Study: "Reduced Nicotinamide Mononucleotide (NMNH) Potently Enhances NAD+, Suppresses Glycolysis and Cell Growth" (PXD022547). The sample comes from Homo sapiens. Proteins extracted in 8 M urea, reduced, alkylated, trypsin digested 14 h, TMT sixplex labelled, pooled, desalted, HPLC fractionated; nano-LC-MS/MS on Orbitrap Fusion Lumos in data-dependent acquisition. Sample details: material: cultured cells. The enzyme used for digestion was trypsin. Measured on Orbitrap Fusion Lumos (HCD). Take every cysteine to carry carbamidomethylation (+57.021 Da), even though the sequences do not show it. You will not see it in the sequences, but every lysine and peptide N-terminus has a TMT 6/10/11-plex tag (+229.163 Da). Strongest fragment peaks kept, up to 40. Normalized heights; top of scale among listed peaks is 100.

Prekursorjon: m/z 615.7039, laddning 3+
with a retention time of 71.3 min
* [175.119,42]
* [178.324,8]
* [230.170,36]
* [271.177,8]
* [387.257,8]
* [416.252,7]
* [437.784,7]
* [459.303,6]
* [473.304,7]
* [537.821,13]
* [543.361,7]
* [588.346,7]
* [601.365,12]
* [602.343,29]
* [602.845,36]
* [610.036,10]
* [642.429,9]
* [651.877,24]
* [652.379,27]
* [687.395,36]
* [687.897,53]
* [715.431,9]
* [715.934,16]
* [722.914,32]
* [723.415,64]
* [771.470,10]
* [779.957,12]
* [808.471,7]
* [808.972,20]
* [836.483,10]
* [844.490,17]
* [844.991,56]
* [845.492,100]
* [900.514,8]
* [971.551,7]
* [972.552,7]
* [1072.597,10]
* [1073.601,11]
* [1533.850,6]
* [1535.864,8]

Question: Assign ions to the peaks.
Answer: 175.119 (y1); 230.170 (intact tag); 271.177 (y2-NH3); 387.257 (b2^2+); 416.252 (b1); 437.784 (b3^2+); 473.304 (b4^2+); 537.821 (b5^2+); 543.361 (y5); 602.343 (b6^2+); 602.845 (b6^2+ isotope); 642.429 (y6); 651.877 (b7^2+); 652.379 (b7^2+ isotope); 687.395 (b8^2+); 687.897 (b8^2+ isotope); 715.431 (y11^2+); 722.914 (b9^2+); 771.470 (y7); 900.514 (y8); 971.551 (y9); 972.552 (y9 isotope); 1072.597 (y10); 1073.601 (y10 isotope)

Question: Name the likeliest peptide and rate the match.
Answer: WKTAEEVAALIR, almost certain

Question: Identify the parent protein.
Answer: Pre-mRNA-processing-splicing factor 8 (PRPF8, Q6P2Q9), residues 1839 to 1850.

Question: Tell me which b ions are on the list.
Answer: b1, b2, b3, b4, b5, b6, b7, b8 and b9.

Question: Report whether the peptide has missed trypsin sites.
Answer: 1 left uncut: after K2.